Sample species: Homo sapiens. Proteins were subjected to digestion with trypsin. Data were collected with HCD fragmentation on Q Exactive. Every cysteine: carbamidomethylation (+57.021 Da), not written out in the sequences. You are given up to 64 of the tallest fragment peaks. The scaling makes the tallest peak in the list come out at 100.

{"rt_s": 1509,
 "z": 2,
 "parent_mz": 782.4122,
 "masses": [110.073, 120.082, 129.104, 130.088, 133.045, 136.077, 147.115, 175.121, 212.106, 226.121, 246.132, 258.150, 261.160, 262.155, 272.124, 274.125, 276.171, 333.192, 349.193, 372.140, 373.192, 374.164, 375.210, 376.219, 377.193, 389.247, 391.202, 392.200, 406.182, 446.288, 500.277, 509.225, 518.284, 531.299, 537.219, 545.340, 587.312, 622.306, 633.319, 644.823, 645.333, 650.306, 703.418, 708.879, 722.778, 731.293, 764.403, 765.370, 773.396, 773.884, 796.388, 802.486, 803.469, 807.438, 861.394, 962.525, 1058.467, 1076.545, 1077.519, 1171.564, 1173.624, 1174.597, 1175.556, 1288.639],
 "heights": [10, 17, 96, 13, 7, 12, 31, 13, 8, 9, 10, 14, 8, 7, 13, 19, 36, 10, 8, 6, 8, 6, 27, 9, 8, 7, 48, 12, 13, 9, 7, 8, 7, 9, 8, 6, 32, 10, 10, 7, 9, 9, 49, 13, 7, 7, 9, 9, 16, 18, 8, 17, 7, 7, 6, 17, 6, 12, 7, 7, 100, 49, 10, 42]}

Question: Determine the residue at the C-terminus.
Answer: R, that is, arginine.

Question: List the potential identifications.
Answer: FKDPNCVGTVLASR
Certainty: confident, 99%

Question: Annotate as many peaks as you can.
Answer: y1 at 175.121 | y2 at 262.155 | y3 at 333.192 | y5 at 545.340 | y7 at 703.418 | y8 at 802.486 | y9 at 962.525 | y10 at 1076.545 | y11 at 1173.624 | y11^2 at 587.312 | y12 at 1288.639 | y12^2 at 644.823 | y13^2 at 708.879 | b2 at 276.171 | b3 at 391.202 | b7 at 861.394 | b3-H2O at 373.192 | b3-NH3 at 374.164 | prec-H2O^2 at 773.396 | prec-NH3^2 at 773.884 | int. PN at 212.106 | int. VGT at 258.150 | int. PNC at 372.140 | imm(F) at 120.082 | imm(C(cam)) at 133.045

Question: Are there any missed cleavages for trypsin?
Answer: The peptide has 1, after K2.